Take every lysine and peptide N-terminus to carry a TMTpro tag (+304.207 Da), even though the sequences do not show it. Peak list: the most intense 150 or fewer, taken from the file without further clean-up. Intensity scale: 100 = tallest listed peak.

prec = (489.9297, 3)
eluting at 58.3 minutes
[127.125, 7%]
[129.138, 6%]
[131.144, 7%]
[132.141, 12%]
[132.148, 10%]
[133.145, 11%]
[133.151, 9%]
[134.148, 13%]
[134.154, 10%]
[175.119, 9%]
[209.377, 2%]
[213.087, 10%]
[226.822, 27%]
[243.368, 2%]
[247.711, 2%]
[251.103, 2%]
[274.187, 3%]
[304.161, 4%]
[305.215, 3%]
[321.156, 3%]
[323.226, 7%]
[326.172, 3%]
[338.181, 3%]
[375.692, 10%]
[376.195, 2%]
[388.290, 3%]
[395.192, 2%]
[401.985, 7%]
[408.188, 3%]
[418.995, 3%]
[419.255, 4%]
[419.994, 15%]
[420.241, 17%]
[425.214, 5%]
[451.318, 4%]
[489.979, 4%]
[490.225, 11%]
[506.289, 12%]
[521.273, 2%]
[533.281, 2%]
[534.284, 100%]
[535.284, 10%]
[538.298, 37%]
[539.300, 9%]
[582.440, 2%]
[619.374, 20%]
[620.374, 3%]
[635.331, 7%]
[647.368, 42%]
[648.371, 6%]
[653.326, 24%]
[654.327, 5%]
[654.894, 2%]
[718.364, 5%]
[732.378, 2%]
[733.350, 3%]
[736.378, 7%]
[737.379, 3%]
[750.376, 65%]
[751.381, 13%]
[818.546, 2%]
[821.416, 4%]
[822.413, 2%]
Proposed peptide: DNLAPDLSYR [0.99]
Modified residues: only the fixed ones
Molecular formula: C58[13C]7H103N15[15N]2O21
Calculated monoisotopic mass: 1466.7690 Da
Error: -1.2 ppm
Intensity explained: 80%
Neutral mass: 1466.767 Da
Assignments: 127.13 = tag reporter | 129.14 = tag reporter | 131.14 = tag reporter | 132.14 = tag reporter | 132.15 = tag reporter | 133.15 = tag reporter | 133.15 = tag reporter | 134.15 = tag reporter | 134.15 = tag reporter | 175.12 = y1 | 213.09 = internal PD | 251.10 = internal SY | 305.22 = tag ion | 321.16 = y2-NH3 | 326.17 = internal PDL | 338.18 = y2 | 375.69 = y6++ | 376.20 = y6++ isotope | 408.19 = y3-NH3 | 420.24 = b1 | 425.21 = y3 | 506.29 = a2 | 521.27 = y4-NH3 | 534.28 = b2 | 535.28 = b2 isotope | 538.30 = y4 | 539.30 = y4 isotope | 619.37 = a3 | 620.37 = a3 isotope | 647.37 = b3 | 648.37 = b3 isotope | 653.33 = y5 | 654.33 = y5 isotope | 733.35 = y6-NH3 | 750.38 = y6 | 751.38 = y6 isotope | 821.42 = y7 | 822.41 = y7 isotope

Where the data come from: The peptides come from proteins digested with trypsin. The peptides were measured on Orbitrap Fusion Lumos.